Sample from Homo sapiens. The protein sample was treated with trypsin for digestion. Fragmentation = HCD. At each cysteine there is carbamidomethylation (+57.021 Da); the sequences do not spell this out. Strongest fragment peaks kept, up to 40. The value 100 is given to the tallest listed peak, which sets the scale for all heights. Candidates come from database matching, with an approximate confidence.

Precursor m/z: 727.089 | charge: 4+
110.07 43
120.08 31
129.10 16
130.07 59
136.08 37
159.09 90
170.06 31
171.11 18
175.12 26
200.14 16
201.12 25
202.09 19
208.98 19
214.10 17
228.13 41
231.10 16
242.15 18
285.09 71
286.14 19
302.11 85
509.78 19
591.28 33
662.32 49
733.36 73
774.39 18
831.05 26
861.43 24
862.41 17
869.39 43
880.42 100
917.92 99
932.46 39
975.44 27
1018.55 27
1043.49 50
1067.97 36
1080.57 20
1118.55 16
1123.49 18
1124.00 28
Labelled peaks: 175.12: y1+ +R, 591.28: y5+, 662.32: y6+ +A, 733.36: y7+ +A, 880.42: y8+ +F, 1043.49: y9+ +Y, 869.39: y15++, 917.92: y16++ +P, 1067.97: y18++ +WN, 302.11: b2+ +WD, 862.41: y8-H2O+, 1123.49: y19-NH3++, 171.11: int. IG, 200.14: int. VQ-CO, 228.13: int. VQ, 242.15: int. IGA, 286.14: int. DIG, 110.07: H immonium, 120.08: F immonium, 136.08: Y immonium, 159.09: W immonium, 1124.00: y19-NH3++ iso1
Candidate sequences:
* WDIGAVQWNPHDSFAHYFAASSNQR via the M+1 peak (90%)
PTMs: none; Molecular formula: C132H178N38O38; Monoisotopic mass: 2903.3164 Da; Cleavages seen: 10 of 24; Source protein: GATOR2 complex protein WDR59 (WDR59, Q6PJI9); Position in protein: 60-84; Organism: Homo sapiens; Neutral mass: 2904.327 Da (M+1 peak)